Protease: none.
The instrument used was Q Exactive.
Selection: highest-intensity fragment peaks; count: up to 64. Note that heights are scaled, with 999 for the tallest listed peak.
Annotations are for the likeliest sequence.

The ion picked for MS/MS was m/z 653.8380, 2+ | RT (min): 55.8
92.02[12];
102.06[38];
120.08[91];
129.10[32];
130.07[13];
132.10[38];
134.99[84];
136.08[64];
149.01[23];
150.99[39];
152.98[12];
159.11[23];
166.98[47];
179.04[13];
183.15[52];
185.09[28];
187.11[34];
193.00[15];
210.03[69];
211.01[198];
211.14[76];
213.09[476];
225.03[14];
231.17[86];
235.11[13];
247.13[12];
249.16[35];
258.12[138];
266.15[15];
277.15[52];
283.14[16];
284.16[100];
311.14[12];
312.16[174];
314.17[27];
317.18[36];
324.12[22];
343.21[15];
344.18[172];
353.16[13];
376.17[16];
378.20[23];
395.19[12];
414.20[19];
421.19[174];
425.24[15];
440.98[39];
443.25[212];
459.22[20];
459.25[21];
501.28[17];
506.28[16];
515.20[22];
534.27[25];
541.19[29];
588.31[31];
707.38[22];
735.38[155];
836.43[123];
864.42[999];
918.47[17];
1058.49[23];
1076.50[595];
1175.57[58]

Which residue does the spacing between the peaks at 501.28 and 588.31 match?
It works out to 87.03, which fits serine (S) (residue mass 87.03).

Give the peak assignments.
ion	m/z
b8	864.42
b10	1076.50
int(PD)	213.09
y4	443.25
int(PDV)	312.16
b7	735.38
a8	836.43
immonium F	120.08
y2	231.17
b11	1175.57
y1	132.10
immonium E	102.06
b2	187.11
b6	588.31
int(PD-CO)	185.09
a2	159.11
b10-H2O	1058.49
a7	707.38
b5	501.28
b3	343.21
y4-H2O	425.24
int(SF)	235.11

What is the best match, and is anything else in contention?
SVRGTSFEPDVL (0.99)